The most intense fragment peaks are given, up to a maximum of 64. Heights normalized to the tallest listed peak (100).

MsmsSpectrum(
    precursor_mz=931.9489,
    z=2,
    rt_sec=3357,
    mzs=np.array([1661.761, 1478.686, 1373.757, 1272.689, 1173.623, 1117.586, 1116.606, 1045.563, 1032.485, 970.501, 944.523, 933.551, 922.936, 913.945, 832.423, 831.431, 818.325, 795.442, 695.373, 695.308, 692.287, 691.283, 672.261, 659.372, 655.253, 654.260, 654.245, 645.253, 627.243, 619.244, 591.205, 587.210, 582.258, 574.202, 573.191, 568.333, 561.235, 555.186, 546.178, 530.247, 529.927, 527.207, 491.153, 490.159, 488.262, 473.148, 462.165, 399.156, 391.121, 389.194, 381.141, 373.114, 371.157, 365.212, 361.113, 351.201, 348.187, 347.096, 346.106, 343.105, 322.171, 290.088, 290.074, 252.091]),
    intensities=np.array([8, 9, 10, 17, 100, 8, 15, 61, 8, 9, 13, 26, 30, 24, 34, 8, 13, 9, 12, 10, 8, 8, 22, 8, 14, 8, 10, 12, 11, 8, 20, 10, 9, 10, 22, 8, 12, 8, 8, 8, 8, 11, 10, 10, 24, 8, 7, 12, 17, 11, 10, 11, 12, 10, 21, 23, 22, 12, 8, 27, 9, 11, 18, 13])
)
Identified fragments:
y3+ 351.201
y4+ 488.262
y7+ 831.431
y8+ 944.523
y9+ 1045.563
y10+ 1116.606
y11+ 1173.623
y12+ 1272.689
y13+ 1373.757
b3+ 361.113
b4+ 490.159
b5+ 591.205
b8+ 818.325
b3-H2O+ 343.105
b5-H2O+ 573.191
b6-H2O+ 672.261
a4+ 462.165
precursor-H2O++ 922.936
Suggested sequence: EAC[Carbamidomethyl]ETVGATLETLHFGK
Confidence: 99%
Mods: carbamidomethylation on C3
Formula: C80H127N21O28S
Monoisotopic mass: 1861.8880 Da
Cleavages seen: 10 of 16
Taxon: Homo sapiens

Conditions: organism=Homo sapiens. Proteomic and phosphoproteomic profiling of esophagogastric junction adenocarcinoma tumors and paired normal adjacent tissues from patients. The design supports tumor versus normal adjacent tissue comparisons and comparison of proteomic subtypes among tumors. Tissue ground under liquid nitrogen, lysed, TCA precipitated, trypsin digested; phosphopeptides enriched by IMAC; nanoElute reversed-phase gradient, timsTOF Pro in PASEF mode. Conditions of this sample: material: esophagogastric junction tissue. Enzymatic digestion was performed using trypsin.